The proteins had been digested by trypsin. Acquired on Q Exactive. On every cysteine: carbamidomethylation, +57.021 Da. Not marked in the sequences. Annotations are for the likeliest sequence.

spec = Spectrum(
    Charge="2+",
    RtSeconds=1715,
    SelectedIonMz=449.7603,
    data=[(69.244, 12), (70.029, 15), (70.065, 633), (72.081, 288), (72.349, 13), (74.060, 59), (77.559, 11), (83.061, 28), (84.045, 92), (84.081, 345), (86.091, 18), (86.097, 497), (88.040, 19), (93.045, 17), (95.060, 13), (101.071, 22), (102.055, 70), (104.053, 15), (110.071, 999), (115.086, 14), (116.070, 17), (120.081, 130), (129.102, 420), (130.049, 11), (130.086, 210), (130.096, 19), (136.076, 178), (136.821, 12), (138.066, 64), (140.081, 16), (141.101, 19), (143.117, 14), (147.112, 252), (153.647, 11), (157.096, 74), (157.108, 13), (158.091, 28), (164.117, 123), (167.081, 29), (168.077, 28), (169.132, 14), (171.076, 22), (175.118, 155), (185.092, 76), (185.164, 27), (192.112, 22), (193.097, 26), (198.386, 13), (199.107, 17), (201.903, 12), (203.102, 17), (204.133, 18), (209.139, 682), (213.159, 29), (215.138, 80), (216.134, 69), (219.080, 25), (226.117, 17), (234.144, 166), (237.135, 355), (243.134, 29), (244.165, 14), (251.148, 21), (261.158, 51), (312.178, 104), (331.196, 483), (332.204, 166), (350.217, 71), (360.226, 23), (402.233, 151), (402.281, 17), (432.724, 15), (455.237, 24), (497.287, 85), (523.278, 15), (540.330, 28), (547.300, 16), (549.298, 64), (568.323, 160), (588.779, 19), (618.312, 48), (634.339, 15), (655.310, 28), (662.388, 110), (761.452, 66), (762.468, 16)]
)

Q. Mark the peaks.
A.
* 147.112 = y1+
* 234.144 = y2+
* 331.196 = y3+
* 402.233 = y4+
* 549.298 = y5+
* 662.388 = y6+
* 761.452 = y7+
* 237.135 = b2+
* 350.217 = b3+
* 497.287 = b4+
* 568.323 = b5+
* 129.102 = y1-H2O+
* 130.086 = y1-NH3+
* 216.134 = y2-H2O+
* 332.204 = b3-H2O+
* 209.139 = a2+
* 540.330 = a5+
* 157.096 = int PS-CO
* 167.081 = int PS-H2O
* 185.092 = int PS
* 185.164 = int VI-CO
* 213.159 = int VI
* 261.158 = int IF
* 360.226 = int VIF
* 70.065 = Imm-P
* 72.081 = Imm-V
* 84.081 = Imm-K-NH3
* 86.097 = Imm-L/I
* 110.071 = Imm-H
* 120.081 = Imm-F

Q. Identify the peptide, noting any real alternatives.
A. {"HVIFAPSK": 0.99}

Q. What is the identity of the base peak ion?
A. m/z 110.071 is labelled Imm-H, which refers to the immonium ion of histidine.